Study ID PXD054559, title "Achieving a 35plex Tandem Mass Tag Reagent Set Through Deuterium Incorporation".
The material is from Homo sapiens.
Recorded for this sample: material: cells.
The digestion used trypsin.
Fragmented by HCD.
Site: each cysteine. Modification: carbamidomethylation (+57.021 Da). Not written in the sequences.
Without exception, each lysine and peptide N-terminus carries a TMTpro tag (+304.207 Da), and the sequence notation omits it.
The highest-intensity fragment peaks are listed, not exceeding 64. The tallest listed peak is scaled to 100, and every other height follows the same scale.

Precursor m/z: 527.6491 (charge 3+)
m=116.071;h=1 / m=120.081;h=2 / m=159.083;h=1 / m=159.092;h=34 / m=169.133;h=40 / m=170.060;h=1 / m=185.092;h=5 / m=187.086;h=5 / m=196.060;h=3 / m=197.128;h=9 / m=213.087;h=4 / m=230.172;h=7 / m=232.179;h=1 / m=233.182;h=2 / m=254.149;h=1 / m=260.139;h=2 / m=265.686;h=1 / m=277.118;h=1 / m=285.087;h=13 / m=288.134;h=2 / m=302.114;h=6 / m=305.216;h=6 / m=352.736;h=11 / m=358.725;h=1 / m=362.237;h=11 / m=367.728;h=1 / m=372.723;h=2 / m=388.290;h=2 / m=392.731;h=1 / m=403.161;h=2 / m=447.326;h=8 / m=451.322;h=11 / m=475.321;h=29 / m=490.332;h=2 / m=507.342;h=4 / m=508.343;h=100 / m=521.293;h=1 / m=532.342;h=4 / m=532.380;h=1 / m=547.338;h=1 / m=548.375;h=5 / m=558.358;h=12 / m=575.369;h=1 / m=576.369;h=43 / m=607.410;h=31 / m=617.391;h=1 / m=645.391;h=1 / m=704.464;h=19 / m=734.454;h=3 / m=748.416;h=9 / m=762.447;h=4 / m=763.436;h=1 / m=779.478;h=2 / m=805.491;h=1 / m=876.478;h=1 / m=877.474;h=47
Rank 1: GLTWDPVGK
Posterior probability: 99%
Lower-ranked matches: nothing close
Modifications: only the fixed ones | Formula: C61[13C]14H119N13[15N]4O19 | Mass error: +2.2 ppm | Matched intensity: 86% | Backbone bonds with an ion: 8 of 8 | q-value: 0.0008 | Protein match: Protein HIRA (HIRA, P54198) | Protein positions: 179-187
Peak assignments: 508.343 is y(2); 877.474 is b(5); 576.369 is b(3); 169.133 is int(PV-28); 159.092 is imm(W); 607.410 is y(3); 475.321 is b(2); 704.464 is y(4); 558.358 is b(3)-18; 362.237 is b(1); 451.322 is y(1); 352.736 is y(4)^2; 197.128 is int(PV); 447.326 is a(2); 305.216 is cleaved tag; 302.114 is int(WD); 548.375 is a(3); 185.092 is int(DP-28); 213.087 is int(DP); 762.447 is b(4); 734.454 is a(4); 403.161 is int(TWD); 288.134 is int(TW); 260.139 is int(TW-28); 490.332 is y(2)-18; 254.149 is int(PVG)